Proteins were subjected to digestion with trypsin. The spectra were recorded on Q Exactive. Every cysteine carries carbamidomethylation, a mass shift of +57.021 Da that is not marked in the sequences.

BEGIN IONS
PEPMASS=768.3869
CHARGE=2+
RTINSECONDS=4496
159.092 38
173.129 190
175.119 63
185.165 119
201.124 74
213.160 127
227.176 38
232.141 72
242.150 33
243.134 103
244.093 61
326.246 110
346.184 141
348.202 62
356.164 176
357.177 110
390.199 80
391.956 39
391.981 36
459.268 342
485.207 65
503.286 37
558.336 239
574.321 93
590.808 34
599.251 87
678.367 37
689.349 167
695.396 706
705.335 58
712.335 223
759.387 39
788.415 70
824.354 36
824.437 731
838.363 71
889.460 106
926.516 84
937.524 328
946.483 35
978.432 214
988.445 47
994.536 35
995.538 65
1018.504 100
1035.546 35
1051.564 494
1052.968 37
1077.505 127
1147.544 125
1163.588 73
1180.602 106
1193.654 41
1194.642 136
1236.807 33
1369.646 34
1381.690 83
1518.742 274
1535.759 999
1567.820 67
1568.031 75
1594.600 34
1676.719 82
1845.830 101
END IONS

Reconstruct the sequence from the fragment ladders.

The neutral mass calculated from the precursor m/z 768.3869 and charge 2+ is 1534.759 Da.

Reading from the C-terminal end, the y series starts at water plus a proton (19.018):
y1 175.119: +156.101 = R
y2 232.141: +57.022 = G
y3 346.184: +114.043 = N
y4 459.268: +113.084 = L/I
y5 558.336: +99.068 = V
y6 695.396: +137.060 = H
y7 824.437: +129.041 = E
y8 937.524: +113.087 = L/I
y9 1051.564: +114.040 = N
y10 1180.602: +129.038 = E
Spacing between the final y ion and MH+: 355.16 = an unresolved gap

b series, read from the N-terminus, beginning at a proton (1.007):
b? 356.164: +355.157 = an unresolved gap
b? 485.207: +129.043 = E
b? 599.251: +114.044 = N
b? 712.335: +113.084 = L/I
b? 978.432: +266.097 = a gap (could be E + H, in either order)
b? 1077.505: +99.073 = V

Putting the steps together: [355.157]ENLEHVLNGR. This is not a full sequence. Each L may be isoleucine.

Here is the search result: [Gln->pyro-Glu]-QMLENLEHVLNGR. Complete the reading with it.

- [Gln->pyro-Glu]-QML: calculated 355.157, observed 355.157
Whole peptide: calculated 1534.756 Da, measured 1534.759.

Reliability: confident, 99%
Matched peaks:
- y1, 175.119
- y2, 232.141
- y3, 346.184
- y4, 459.268
- y5, 558.336
- y6, 695.396
- y6²⁺, 348.202
- y7, 824.437
- y8, 937.524
- y9, 1051.564
- y10, 1180.602
- y10²⁺, 590.808
- b3, 356.164
- b4, 485.207
- b5, 599.251
- b6, 712.335
- b8, 978.432
- b9, 1077.505
- y6-NH3, 678.367
- y10-NH3, 1163.588
- b7-NH3, 824.354
- prec-H2O²⁺, 759.387
- prec, 1535.759
- internal-VL-CO, 185.165
- internal-VL, 213.160
- internal-LE, 243.134
- internal-EN, 244.093
- internal-LEN, 357.177